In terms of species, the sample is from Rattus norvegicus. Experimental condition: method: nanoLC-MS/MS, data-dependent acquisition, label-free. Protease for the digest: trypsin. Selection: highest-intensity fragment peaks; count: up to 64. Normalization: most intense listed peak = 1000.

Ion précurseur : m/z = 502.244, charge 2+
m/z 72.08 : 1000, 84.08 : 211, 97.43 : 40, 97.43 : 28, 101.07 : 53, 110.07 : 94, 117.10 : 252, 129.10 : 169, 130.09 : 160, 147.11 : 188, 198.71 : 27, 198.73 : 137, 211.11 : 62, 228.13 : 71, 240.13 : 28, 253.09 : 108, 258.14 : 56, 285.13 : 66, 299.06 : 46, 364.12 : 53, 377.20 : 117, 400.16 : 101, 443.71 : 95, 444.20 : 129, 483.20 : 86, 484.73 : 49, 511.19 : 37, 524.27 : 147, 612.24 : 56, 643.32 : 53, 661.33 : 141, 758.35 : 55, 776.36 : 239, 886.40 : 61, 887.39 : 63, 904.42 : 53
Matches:
1. VQDHFTEK - 0.99
Elemental formula: C44H66N12O15 | Theoretical neutral mass: 1002.4771 Da | Intensity explained: 81% | Bond coverage: 6 of 7 | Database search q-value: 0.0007 | Precursor neutral mass: 1002.473 Da
Matched peaks: 147.11 is y1+, 377.20 is y3+, 524.27 is y4+, 661.33 is y5+, 776.36 is y6+, 904.42 is y7+, 228.13 is b2+, 129.10 is y1-H2O+, 130.09 is y1-NH3+, 258.14 is y2-H2O+, 643.32 is y5-H2O+, 758.35 is y6-H2O+, 886.40 is y7-H2O+, 887.39 is y7-NH3+, 443.71 is y7-H2O++, 444.20 is y7-NH3++, 211.11 is b2-NH3+, 253.09 is int DH, 285.13 is int HF, 400.16 is int DHF, 72.08 is imm. V, 84.08 is imm. K-NH3, 101.07 is imm. Q, 110.07 is imm. H